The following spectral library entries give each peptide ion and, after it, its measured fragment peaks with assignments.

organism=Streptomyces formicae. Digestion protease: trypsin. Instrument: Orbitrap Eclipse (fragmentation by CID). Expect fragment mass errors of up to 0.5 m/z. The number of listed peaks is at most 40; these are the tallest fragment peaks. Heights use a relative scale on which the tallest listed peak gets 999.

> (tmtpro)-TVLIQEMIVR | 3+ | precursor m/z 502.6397
175.17	81	y1
242.17	62	?
258.13	111	?
274.22	199	y2
281.11	46	?
309.74	80	b3++
366.32	672	b4++
366.84	119	?
371.21	65	?
379.29	130	y6-H2O++
387.30	221	y3
388.36	457	y6++
406.29	43	b1
429.33	45	?
430.33	210	b5++
430.88	50	?
436.28	57	?
444.79	244	y7++
445.30	97	?
487.41	49	b2-H2O
493.81	61	?
494.93	236	b6++
518.36	364	y4
519.35	76	y4 13C
560.43	238	b7++
560.99	55	?
617.00	297	b8++
617.51	182	?
618.45	999	b3
619.40	188	b3 13C
647.42	563	y5
648.41	140	y5 13C
666.41	208	b9++
666.93	130	?
731.54	410	b4
732.55	95	b4 13C
758.43	74	y6-NH3
775.43	460	y6
776.42	152	y6 13C
888.57	41	y7
Chance of being right: 0.99